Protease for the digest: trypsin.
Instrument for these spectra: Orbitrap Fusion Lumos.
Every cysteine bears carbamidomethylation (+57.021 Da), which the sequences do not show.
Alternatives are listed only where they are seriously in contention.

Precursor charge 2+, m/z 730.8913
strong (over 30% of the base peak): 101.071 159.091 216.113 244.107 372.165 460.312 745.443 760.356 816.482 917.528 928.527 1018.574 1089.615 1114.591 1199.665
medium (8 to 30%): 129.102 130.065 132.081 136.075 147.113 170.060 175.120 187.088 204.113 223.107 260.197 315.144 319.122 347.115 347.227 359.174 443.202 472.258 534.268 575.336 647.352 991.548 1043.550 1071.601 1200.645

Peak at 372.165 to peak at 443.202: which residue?
The interval measures 71.037 and matches alanine (A), residue mass 71.037.

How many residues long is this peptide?
14 residues in total.

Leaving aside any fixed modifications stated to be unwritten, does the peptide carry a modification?
No modifications to list.

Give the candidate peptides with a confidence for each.
GWQATTAGLDLSLK
Probability: 99%

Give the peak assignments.
y10 (1018.574), y11 (1089.615), y7 (745.443), b2 (244.107), immonium W (159.091), y9 (917.528), y8 (816.482), immonium Q (101.071), b3 (372.165), a2 (216.113), y12-H2O (1199.665), y4 (460.312), y3 (347.227), y5 (575.336), y1-H2O (129.102), y1 (147.113), y11-H2O (1071.601), b4 (443.202), y2 (260.197), int(WQ) (315.144), y12-NH3 (1200.645)

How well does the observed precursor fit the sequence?
Theoretical m/z 730.8908; mass error +0.7 ppm.

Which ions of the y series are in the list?
y1, y2, y3, y4, y5, y7, y8, y9, y10 and y11.